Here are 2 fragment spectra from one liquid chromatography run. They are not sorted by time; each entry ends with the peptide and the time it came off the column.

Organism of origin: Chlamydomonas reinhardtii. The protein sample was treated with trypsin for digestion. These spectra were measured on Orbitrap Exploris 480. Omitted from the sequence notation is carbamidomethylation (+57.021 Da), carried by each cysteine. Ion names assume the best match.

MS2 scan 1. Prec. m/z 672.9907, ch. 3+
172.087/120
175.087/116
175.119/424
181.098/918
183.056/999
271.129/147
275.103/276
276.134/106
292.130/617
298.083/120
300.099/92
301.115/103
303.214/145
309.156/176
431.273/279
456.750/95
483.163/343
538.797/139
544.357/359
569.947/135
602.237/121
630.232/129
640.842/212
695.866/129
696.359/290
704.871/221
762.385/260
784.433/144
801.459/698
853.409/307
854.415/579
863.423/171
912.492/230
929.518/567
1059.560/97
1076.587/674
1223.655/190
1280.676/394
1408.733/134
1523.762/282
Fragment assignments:
- 175.12: y1
- 275.10: b2-17
- 276.13: int. FQ
- 292.13: b2
- 301.12: int. DQG
- 303.21: y2
- 431.27: y3
- 456.75: y7-17^2+
- 538.80: y8^2+
- 544.36: y4
- 640.84: y10^2+
- 695.87: y11-18^2+
- 696.36: y11-17^2+
- 704.87: y11^2+
- 762.39: y12^2+
- 784.43: y6-17
- 801.46: y6
- 854.42: y13-18^2+
- 863.42: y13^2+
- 912.49: y7-17
- 929.52: y7
- 1059.56: y8-17
- 1076.59: y8
- 1223.66: y9
- 1280.68: y10
- 1408.73: y11
- 1523.76: y12
Likeliest peptide: YQW[Oxidation]DQGFFQQEIQKR - probable
Retention time: 71.2 min

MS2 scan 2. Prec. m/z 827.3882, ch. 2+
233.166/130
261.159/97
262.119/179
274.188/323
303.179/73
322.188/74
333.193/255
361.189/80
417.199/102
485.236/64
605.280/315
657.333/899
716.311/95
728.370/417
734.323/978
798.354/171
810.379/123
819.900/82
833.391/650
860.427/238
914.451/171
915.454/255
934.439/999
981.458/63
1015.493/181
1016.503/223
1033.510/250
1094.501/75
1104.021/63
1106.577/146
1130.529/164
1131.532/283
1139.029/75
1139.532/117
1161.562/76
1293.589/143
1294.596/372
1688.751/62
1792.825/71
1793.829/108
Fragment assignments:
- 262.12: b3
- 274.19: y2
- 333.19: a4
- 361.19: b4
- 657.33: y7
- 728.37: y8
- 914.45: y9
- 1015.49: y10
- 1016.50: y10 13C
- 1094.50: b10
- 1130.53: y11
- 1293.59: y12
Likeliest peptide: FGGVYDTWAPGGGDVR - secure
Retention time: 72.2 min